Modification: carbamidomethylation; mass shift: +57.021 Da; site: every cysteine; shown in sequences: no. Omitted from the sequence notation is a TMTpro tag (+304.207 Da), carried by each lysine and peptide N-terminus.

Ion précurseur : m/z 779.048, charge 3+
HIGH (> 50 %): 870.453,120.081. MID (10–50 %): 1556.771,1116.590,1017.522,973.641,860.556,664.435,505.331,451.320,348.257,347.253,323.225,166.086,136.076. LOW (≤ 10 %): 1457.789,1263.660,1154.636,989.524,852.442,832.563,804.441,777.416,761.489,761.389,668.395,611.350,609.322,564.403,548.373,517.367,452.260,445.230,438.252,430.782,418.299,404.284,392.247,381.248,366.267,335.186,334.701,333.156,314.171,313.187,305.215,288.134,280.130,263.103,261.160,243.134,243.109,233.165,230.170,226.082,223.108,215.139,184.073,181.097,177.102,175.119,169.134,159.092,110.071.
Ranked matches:
- SIYSDFVFLEAMYNQGF, near certain
Mods: only the fixed ones | Share of listed intensity explained: 54% | Specificity: one end was not made by the enzyme
Fragment matches:
120.081	F immonium
136.076	Y immonium
166.086	y1
215.139	LE-CO internal
223.108	y2
233.165	FL-CO internal
243.109	NQ internal
243.134	LE internal
261.160	FL internal
263.103	DF internal
305.215	cleaved tag
314.171	LEA internal
333.156	y3-H2O
392.247	b1
505.331	b2
668.395	b3
852.442	b5-H2O
870.453	b5
989.524	a6
1017.522	b6
1116.590	b7
1263.660	b8

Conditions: Taxonomy: Rattus norvegicus. Sample details: material: hippocampus; time: young adult (8 weeks old at start); tmt mix: ethanol gavage and water gavage rats; fraction: 7. Proteins were digested with trypsin. Which instrument? Q Exactive HF.